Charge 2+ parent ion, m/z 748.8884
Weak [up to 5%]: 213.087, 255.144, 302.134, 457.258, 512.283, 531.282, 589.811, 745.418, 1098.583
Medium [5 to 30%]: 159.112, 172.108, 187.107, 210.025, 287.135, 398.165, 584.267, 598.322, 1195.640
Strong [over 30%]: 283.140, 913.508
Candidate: SVDPGQPATLELNR
Certainty: high
Precursor mass error: -0.5 ppm | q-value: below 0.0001 | Taxon: Pseudomonas putida | Precursor neutral mass: 1495.762 Da | Stretches of unproven order: S1-V2, G5-Q6, P7-A8, T9-L10, E11-R14
Peak labels: y8 at 913.508, internal-PGQ at 283.140, y11^2+ at 598.322, internal-DPGQ at 398.165, a2 at 159.112, b6 at 584.267, y11 at 1195.640, b2 at 187.107, y10 at 1098.583, b3 at 302.134, y11-NH3^2+ at 589.811, y9-H2O^2+ at 512.283, y8^2+ at 457.258, y6 at 745.418, internal-DP at 213.087, y4 at 531.282

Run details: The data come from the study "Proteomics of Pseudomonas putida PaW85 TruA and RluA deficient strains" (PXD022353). The origin of the sample is Pseudomonas putida KT2440. Experimental condition: strain: PaW85 (KT2440 isogenic); material: whole cells; genotype: rluA deletion; medium: M9 glucose + casamino acids; time: mid-log phase. Proteolytic enzyme: trypsin. The mass spectrometer was LTQ Orbitrap XL.